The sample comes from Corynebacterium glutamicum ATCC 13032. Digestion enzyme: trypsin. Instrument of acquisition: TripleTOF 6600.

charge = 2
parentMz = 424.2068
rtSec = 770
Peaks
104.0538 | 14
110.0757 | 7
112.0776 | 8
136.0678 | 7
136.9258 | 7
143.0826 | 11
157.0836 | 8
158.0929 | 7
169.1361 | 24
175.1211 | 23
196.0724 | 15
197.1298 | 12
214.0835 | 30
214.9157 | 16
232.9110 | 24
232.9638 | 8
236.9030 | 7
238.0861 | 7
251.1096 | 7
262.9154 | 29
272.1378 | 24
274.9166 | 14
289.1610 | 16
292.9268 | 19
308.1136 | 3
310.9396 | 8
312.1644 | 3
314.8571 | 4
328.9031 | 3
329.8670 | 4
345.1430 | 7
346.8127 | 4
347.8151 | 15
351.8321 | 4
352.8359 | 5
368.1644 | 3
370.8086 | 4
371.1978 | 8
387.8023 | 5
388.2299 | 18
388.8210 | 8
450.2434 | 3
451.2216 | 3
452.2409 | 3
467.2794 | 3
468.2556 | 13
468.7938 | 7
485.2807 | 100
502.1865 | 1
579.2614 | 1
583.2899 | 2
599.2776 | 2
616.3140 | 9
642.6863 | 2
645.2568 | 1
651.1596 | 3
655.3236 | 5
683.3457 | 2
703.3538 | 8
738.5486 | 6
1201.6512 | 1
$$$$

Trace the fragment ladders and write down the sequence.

Precursor m/z = 424.2068, charge = 2+, neutral mass = 846.399 Da.

Take water plus a proton (19.018) as the start and read the y series from the C-terminus:
y1 175.1211: +156.1033 = R
y2 289.1610: +114.0399 = N
y3 388.2299: +99.0689 = V
y4 485.2807: +97.0508 = P
y5 616.3140: +131.0333 = M
y6 703.3538: +87.0398 = S
From the last y ion to the intact peptide (MH+): 144.05 = a gap that could be G + S

The steps fix [144.05 Da]SMPVNR, where a mass stands for residues that they leave open.

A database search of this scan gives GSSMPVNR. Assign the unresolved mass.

144.05 Da is GS, whose residues add up to 144.053.
The whole peptide comes to 846.402 Da, against 846.399 measured.

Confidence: firm
Fragment matches: 175.1211 [y1]; 289.1610 [y2]; 388.2299 [y3]; 485.2807 [y4]; 616.3140 [y5]; 703.3538 [y6]; 158.0929 [y1-NH3]; 272.1378 [y2-NH3]; 371.1978 [y3-NH3]; 468.2556 [y4-NH3]; 214.0835 [b3-H2O]; 197.1298 [internal PV]; 104.0538 [imm(M)]